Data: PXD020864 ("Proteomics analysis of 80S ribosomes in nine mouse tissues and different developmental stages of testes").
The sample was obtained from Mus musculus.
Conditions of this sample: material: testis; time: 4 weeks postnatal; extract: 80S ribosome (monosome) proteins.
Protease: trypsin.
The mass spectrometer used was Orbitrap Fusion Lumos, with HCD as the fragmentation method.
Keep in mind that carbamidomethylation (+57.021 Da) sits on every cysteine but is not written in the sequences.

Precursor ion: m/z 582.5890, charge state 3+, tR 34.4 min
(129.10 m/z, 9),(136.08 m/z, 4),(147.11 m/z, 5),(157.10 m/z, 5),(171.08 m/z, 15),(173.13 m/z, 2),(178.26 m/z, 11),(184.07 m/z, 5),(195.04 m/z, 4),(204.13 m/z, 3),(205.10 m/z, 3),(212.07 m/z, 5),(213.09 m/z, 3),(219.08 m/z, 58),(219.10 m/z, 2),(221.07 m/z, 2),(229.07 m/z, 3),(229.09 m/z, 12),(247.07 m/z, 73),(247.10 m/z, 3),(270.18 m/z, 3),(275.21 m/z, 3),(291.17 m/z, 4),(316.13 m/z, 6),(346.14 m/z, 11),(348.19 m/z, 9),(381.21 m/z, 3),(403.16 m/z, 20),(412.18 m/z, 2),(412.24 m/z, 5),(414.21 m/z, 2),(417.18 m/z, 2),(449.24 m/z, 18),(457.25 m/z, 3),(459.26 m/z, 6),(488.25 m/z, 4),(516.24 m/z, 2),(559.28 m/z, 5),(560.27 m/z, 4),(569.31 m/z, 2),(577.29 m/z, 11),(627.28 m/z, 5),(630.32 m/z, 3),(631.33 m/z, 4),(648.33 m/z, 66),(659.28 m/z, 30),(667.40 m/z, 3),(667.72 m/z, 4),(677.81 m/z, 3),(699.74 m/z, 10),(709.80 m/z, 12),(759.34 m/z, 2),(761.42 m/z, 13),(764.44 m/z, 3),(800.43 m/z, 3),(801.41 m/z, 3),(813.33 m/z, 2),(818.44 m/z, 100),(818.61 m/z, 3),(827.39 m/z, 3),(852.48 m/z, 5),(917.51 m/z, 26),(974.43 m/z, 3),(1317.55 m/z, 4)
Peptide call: NNVTPDMM[+15.9949]EEMYKK, probability 0.85
Mods: oxidation on M8 | Chemical formula: C72H116N18O26S3 | Monoisotopic mass: 1744.7470 Da | Share of listed intensity explained: 16% | Cleavages seen: 8 of 13 | Protein's organism: Mus musculus | Neutral mass: 1744.745 Da
Peaks accounted for:
| m/z | ion |
|---|---|
| 659.28 | y10^2 |
| 709.80 | y11^2 |
| 229.09 | b2 |
| 129.10 | y1-H2O |
| 627.28 | y10-CH4SO^2 |
| 212.07 | b2-NH3 |
| 147.11 | y1 |
| 136.08 | imm(Y) |
| 1317.55 | y10 |
| 974.43 | y7 |
| 677.81 | y11-CH4SO^2 |
| 827.39 | y6 |
| 275.21 | y2 |
| 569.31 | y4 |
| 412.18 | b4-NH3 |
| 759.34 | y12^2 |
Likely also present: DMVGIAQTGSGK, charge 2, m/z 582.29; its peaks: y2 204.13, b2 247.07, y3 291.17, b3 346.14, y4 348.19, b4 403.16, y5 449.24, b5 516.24, y6 577.29, y7 648.33, y8 761.42, y9 818.44, y10 917.51